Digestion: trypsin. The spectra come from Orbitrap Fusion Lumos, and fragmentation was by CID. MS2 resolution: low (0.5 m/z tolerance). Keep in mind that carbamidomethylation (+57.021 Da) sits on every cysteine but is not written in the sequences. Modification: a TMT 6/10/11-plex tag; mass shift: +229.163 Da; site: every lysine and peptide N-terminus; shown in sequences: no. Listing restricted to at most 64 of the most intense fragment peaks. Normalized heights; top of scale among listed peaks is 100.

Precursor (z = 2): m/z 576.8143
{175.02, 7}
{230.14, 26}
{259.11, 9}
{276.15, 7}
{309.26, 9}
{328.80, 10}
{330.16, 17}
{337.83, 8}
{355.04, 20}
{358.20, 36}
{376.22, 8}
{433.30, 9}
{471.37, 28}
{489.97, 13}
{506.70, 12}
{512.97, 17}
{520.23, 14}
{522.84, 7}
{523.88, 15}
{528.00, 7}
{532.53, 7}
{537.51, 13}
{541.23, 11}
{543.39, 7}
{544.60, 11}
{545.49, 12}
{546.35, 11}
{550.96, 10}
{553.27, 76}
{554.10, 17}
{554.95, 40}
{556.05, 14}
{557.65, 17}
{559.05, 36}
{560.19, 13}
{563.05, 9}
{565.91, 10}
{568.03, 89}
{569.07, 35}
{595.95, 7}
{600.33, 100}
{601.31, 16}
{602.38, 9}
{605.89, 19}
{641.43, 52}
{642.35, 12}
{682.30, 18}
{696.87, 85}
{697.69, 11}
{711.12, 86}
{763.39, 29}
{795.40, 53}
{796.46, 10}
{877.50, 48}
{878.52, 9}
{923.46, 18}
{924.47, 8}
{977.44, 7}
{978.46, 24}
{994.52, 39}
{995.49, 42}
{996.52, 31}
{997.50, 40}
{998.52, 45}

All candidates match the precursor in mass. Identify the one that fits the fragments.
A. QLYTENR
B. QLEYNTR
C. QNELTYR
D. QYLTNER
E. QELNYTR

Chosen: B (QLEYNTR).

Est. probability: 0.99
Peak identities: y(1) = 175.02 | y(2)-NH3 = 259.11 | y(2) = 276.15 | a(1) = 330.16 | b(1) = 358.20 | b(2) = 471.37 | y(4) = 553.27 | y(4) isotope = 554.10 | p-H2O²⁺ = 568.03 | b(3) = 600.33 | b(3) isotope = 601.31 | y(5) = 682.30 | b(4) = 763.39 | y(6) = 795.40 | y(6) isotope = 796.46 | b(5) = 877.50 | b(5) isotope = 878.52 | b(6) = 978.46